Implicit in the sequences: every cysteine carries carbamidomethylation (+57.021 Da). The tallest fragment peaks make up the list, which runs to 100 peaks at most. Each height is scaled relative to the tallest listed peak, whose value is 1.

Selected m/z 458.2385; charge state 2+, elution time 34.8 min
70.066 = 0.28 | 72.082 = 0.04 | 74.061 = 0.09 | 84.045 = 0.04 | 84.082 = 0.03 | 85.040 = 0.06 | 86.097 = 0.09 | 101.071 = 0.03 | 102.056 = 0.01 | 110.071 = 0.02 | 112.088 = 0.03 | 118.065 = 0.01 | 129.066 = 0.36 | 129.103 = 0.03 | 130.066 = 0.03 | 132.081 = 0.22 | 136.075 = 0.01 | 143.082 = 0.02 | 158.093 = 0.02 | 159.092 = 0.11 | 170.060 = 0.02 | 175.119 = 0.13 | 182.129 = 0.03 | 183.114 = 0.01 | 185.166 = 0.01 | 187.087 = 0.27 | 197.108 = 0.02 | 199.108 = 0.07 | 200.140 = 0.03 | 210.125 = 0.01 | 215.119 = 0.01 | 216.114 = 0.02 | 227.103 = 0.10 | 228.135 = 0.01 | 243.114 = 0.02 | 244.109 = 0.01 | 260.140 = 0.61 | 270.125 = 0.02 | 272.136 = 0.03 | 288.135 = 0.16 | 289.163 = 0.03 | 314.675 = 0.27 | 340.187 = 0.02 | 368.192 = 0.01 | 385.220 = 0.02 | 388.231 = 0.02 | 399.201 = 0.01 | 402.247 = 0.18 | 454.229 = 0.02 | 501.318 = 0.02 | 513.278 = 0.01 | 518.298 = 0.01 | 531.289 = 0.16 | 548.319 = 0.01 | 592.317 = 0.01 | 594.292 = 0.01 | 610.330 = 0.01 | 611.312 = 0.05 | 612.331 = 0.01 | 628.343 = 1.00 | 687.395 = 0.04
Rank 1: TWPELNR, confident, 99%
Elemental formula: C41H62N12O12
Monoisotopic mass: 914.4610 Da
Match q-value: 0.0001
Taxon: Gibberella zeae
Fragment ions: imm. P (70.066) | a(1) (74.061) | imm. E-H2O (84.045) | imm. L/I (86.097) | imm. E (102.056) | imm. R-NH3 (112.088) | y(1)-NH3 (158.093) | imm. W (159.092) | y(1) (175.119) | internal PE-CO (199.108) | internal LN-CO (200.140) | internal PE (227.103) | internal LN (228.135) | a(2) (260.140) | b(2)-H2O (270.125) | y(2)-NH3 (272.136) | b(2) (288.135) | y(2) (289.163) | y(5)++ (314.675) | internal PEL (340.187) | y(3)-NH3 (385.220) | y(6)-NH3++ (399.201) | y(3) (402.247) | internal PELN (454.229) | y(4)-H2O (513.278) | y(4) (531.289) | y(5)-H2O (610.330) | y(5)-NH3 (611.312) | y(5) (628.343)

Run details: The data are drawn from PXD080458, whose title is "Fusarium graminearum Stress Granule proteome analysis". The biological material was derived from Fusarium graminearum. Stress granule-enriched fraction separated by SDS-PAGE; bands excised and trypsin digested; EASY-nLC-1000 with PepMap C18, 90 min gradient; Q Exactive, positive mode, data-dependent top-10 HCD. Recorded for this sample: extract: stress granule-enriched fraction. Digest: trypsin. Spectra from Q Exactive.